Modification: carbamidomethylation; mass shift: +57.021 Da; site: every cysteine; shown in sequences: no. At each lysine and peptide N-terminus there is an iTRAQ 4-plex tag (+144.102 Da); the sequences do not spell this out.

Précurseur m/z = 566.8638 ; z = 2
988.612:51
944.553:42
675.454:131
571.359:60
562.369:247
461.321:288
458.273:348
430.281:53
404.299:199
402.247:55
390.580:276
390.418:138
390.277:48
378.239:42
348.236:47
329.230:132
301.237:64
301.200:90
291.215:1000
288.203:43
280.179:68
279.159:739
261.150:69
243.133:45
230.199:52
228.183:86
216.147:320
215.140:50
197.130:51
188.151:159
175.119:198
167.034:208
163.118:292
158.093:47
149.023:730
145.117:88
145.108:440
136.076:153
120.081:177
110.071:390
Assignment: ALELTGLK
ID confidence: 99%
Close rivals: none
Modified residues: only the fixed ones | Formula: C46[13C]6H93N11[15N]2O14 | Theoretical neutral mass: 1131.7107 Da | Intensity explained: 45% | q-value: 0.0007 | Protein match: Nucleolin (NCL, P19338) | Residues: 363-370 | Organism: Homo sapiens | Measured neutral mass: 1131.713 Da | Stretches of unproven order: none
Peaks accounted for: 145.108 tag ion; 188.151 a1; 216.147 b1; 291.215 y1; 301.237 a2; 329.230 b2; 404.299 y2; 430.281 a3; 458.273 b3; 461.321 y3; 562.369 y4; 571.359 b4; 675.454 y5

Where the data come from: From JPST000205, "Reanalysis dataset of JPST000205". Derived from Homo sapiens. Sample details: strain: HCT116; material: cells; health: colorectal cancer; itraq mix: metastatic clone (116, 117) vs non-metastatic parent clone (114, 115). Protein digestion was performed with trypsin. Instrument of acquisition: LTQ Orbitrap Velos.